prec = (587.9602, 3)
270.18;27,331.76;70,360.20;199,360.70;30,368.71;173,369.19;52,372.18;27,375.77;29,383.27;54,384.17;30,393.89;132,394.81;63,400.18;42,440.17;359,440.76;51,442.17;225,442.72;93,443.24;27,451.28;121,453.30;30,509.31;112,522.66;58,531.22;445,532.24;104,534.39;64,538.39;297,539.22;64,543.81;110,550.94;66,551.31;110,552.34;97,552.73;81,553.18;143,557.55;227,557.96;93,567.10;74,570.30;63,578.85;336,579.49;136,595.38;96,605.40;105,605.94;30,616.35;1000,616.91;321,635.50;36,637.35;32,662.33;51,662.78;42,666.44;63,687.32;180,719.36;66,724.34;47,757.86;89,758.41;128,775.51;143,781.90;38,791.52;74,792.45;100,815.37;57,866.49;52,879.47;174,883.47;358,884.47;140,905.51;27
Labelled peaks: 531.22 -> y4; 687.32 -> y5 +R; 393.89 -> y6^2 +V; 883.47 -> y7 +P; 442.17 -> y7^2; 550.94 -> y9^2 +GC[+57.0215]; 579.49 -> y10^2 +G; 534.39 -> b3 +[+304.2071]-SAA; 605.40 -> b4 +A; 662.33 -> b5 +G; 719.36 -> b6 +G; 879.47 -> b7 +C[+57.0215]; 440.17 -> b7^2; 538.39 -> b9^2 +PV; 616.35 -> b10^2 +R; 757.86 -> b12^2 +PW; 866.49 -> y7-17; 532.24 -> y4 13C; 884.47 -> y7 13C
First choice: [+304.2071]-SAAAGGC[+57.0215]PVRPWND (confidence 0.99)
Elemental formula: C69[13C]7H117N21[15N]2O23S
Mass error: -0.1 ppm
Share of listed intensity explained: 51%
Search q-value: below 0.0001
Organism: Streptomyces formicae
Measured neutral mass: 1760.859 Da

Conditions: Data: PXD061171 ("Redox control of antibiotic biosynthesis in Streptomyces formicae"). Species: Streptomyces formicae. Sample conditions: material: whole-cell biomass; medium: SFM agar; time: 5 days growth. Digestion of the proteins employed trypsin. Instrument: Orbitrap Eclipse (fragmentation by CID). MS2 resolution: low (0.5 m/z tolerance).